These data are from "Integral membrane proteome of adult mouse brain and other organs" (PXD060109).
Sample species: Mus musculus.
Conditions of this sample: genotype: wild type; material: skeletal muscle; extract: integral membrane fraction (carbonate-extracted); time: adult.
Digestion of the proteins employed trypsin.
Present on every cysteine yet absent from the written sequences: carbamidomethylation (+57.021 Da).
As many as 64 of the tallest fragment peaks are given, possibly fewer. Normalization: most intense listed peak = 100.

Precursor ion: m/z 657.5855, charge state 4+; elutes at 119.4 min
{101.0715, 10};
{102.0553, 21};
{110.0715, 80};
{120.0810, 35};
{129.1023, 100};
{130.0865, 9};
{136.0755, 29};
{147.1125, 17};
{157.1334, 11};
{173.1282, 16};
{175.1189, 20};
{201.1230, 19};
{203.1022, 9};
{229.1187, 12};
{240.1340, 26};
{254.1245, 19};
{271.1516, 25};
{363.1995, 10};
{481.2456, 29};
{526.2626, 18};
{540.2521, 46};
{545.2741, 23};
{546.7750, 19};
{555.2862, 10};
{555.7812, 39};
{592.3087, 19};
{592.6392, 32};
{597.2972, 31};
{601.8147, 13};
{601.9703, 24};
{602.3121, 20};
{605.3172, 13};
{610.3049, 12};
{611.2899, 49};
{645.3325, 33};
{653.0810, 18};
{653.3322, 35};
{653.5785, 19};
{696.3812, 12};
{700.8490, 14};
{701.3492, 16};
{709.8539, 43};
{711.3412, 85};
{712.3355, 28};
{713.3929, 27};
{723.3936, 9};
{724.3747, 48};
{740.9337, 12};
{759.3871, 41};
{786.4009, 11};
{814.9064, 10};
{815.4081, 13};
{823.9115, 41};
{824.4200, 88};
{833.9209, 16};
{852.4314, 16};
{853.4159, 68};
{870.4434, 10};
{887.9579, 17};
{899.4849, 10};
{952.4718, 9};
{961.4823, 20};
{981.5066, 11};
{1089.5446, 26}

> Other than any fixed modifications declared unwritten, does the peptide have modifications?
Yes, modified as follows: deamidation on N5.

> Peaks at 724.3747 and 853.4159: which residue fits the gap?
The residue mass of glutamate (E) is 129.0426, which matches the gap of 129.0412.

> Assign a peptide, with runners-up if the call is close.
NRPGN[Deamidated]ALEKEVESIGAHLNAYSTR
Confidence: 95%

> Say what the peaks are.
* 102.06 = Imm-E
* 110.07 = Imm-H
* 136.08 = Imm-Y
* 173.13 = int SI-CO
* 175.12 = y1
* 201.12 = int SI
* 229.12 = int EV
* 254.12 = b2-NH3
* 271.15 = b2
* 363.20 = y3
* 481.25 = y8^2
* 526.26 = y4
* 540.25 = b5
* 545.27 = y10^2
* 546.78 = b10-H2O^2
* 555.78 = b10^2
* 592.31 = y16^3
* 592.64 = y16^3 isotope
* 597.30 = y5
* 601.81 = y11^2
* 601.97 = b17^3
* 605.32 = b11^2
* 611.29 = b6
* 645.33 = y12^2
* 653.08 = precursor-H2O^4
* 653.33 = precursor-NH3^4
* 653.58 = precursor-NH3^4 isotope
* 696.38 = a7
* 700.85 = y13-H2O^2
* 701.35 = b20^3
* 709.85 = y13^2
* 711.34 = y6
* 724.37 = b7
* 759.39 = y14^2
* 786.40 = y22^3
* 814.91 = y15-H2O^2
* 815.41 = y15-H2O^2 isotope
* 823.91 = y15^2
* 824.42 = y7
* 833.92 = b16^2
* 853.42 = b8
* 887.96 = y16^2
* 952.47 = y17^2
* 961.48 = y8
* 981.51 = b9
* 1089.54 = y10